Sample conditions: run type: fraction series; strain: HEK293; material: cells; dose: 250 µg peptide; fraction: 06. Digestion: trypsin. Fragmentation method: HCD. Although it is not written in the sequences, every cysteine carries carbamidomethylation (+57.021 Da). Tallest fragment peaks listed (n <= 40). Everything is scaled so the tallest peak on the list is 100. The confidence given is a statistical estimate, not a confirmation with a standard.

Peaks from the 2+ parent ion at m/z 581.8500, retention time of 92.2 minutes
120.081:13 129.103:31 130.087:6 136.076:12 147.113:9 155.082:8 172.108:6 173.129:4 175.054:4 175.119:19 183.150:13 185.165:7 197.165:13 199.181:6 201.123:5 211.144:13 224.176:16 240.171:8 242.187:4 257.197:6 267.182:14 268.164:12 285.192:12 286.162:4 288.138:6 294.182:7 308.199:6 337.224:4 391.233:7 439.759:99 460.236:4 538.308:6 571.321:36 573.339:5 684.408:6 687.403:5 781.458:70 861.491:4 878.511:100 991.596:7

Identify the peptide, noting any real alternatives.
* (+43.01)-KLPPLPAVER, firm, 99%

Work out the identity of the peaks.
172.108 [b1], 175.119 [y1], 183.150 [int. LP-CO], 211.144 [int. LP], 257.197 [a2], 267.182 [b2-H2O], 268.164 [b2-NH3], 285.192 [b2], 286.162 [y5++], 308.199 [int. LPP], 391.233 [y7++], 439.759 [y8++], 571.321 [y5], 573.339 [p-NH3++], 684.408 [y6], 781.458 [y7], 861.491 [y8-NH3], 878.511 [y8], 991.596 [y9]

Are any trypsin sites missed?
1: after K1.

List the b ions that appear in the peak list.
b1 and b2.

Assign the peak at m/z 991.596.
The peak at m/z 991.596 belongs to y9, i.e. the last 9 residues (LPPLPAVER), charge 1+.